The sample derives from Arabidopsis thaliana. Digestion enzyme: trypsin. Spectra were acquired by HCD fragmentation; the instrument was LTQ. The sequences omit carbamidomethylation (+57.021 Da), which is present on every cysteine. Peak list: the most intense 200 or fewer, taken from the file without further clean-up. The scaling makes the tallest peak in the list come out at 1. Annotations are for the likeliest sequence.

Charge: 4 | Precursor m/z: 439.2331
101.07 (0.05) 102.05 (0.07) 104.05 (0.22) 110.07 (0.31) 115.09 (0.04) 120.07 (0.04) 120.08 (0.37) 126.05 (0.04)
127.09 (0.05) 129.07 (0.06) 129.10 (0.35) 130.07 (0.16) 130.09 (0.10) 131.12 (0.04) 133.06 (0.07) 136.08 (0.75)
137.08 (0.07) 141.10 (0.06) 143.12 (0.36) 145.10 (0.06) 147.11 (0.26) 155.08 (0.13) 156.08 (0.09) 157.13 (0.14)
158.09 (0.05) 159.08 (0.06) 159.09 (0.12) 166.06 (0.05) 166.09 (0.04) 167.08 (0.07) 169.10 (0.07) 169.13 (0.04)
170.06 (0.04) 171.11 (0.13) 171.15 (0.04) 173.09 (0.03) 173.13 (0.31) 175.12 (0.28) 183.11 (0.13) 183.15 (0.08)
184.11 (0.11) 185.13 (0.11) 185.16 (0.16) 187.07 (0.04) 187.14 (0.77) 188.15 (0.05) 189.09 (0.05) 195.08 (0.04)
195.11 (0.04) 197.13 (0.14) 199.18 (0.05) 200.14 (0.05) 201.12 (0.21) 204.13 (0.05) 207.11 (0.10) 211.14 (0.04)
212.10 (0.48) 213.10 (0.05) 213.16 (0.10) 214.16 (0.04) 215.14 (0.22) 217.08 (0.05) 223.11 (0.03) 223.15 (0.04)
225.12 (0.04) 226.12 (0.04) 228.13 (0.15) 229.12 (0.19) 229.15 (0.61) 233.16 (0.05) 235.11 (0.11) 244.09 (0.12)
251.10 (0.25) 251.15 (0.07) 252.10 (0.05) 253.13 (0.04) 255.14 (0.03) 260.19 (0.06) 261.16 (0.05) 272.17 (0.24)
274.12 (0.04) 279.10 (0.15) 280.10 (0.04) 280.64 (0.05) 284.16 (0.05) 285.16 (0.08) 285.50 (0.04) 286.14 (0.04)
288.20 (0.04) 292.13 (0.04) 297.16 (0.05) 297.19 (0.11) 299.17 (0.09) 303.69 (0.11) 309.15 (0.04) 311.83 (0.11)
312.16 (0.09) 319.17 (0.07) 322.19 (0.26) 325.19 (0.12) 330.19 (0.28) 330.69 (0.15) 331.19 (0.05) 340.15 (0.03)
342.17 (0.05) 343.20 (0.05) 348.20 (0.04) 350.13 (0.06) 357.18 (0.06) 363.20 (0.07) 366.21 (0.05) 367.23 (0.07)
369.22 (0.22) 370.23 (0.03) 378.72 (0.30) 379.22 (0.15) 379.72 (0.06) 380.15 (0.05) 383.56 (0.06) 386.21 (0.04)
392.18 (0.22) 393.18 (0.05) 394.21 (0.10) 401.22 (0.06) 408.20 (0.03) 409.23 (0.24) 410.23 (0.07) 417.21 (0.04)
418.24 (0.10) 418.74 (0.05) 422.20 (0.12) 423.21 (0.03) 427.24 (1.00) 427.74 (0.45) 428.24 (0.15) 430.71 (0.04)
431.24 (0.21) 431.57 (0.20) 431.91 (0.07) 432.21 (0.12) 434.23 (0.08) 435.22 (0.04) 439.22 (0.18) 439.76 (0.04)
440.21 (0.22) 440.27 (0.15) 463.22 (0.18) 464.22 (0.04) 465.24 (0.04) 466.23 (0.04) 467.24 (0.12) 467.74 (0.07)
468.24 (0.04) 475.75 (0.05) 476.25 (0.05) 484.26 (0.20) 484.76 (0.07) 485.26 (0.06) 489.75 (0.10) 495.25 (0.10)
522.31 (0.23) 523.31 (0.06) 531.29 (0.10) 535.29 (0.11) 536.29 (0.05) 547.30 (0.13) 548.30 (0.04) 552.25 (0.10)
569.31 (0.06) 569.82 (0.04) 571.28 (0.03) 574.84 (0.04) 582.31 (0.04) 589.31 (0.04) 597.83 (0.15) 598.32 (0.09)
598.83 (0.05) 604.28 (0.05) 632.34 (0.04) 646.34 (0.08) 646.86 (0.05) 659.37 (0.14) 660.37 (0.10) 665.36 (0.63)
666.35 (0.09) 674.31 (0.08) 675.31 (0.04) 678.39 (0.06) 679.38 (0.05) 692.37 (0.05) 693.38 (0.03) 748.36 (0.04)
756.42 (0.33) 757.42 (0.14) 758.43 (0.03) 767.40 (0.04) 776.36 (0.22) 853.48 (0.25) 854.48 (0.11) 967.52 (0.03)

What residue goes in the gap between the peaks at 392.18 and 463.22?
The spacing of 71.04 matches alanine (A), whose residue mass is 71.04.

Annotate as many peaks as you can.
175.12 (y1), 272.17 (y2), 409.23 (y3), 522.31 (y4), 659.37 (y5), 330.19 (y5++), 756.42 (y6), 378.72 (y6++), 853.48 (y7), 427.24 (y7++), 285.16 (y7+++), 967.52 (y8), 484.26 (y8++), 597.83 (y11++), 431.24 (y12+++), 229.12 (b2), 392.18 (b3), 463.22 (b4), 674.31 (b7), 158.09 (y1-NH3), 255.14 (y2-NH3), 475.75 (y8-NH3++), 589.31 (y11-NH3++), 201.12 (a2), 435.22 (a4), 212.10 (int. PGG), 226.12 (int. APG), 228.13 (int. GGL), 325.19 (int. LNP), 342.17 (int. GGLN), 350.13 (int. DYA), 485.26 (int. PHLH), 582.31 (int. PPHLH), 110.07 (H immonium), 136.08 (Y immonium), 137.08 (Y immonium iso1), 285.50 (y7+++ iso1), 330.69 (y5++ iso1), 331.19 (y5++ iso2), 379.22 (y6++ iso1), 410.23 (y3 iso1), 427.74 (y7++ iso1), 428.24 (y7++ iso2), 431.57 (y12+++ iso1), 431.91 (y12+++ iso2), 464.22 (b4 iso1), 476.25 (y8-NH3++ iso1), 484.76 (y8++ iso1), 523.31 (y4 iso1), 598.32 (y11++ iso1), 598.83 (y11++ iso2), 660.37 (y5 iso1), 675.31 (b7 iso1), 757.42 (y6 iso1), 758.43 (y6 iso2), 854.48 (y7 iso1)

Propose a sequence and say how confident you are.
* IDYAPGGLNPPHLHPR | high

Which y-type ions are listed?
y1, y2, y3, y4, y5, y6, y7, y8, y11 and y12.

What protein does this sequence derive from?
Germin-like protein subfamily 2 member 3 (GLP8, P93000), residues 98 to 113; the same sequence is also encoded elsewhere (other genes: 3).

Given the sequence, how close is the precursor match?
Computed m/z 439.2338, giving -1.5 ppm error.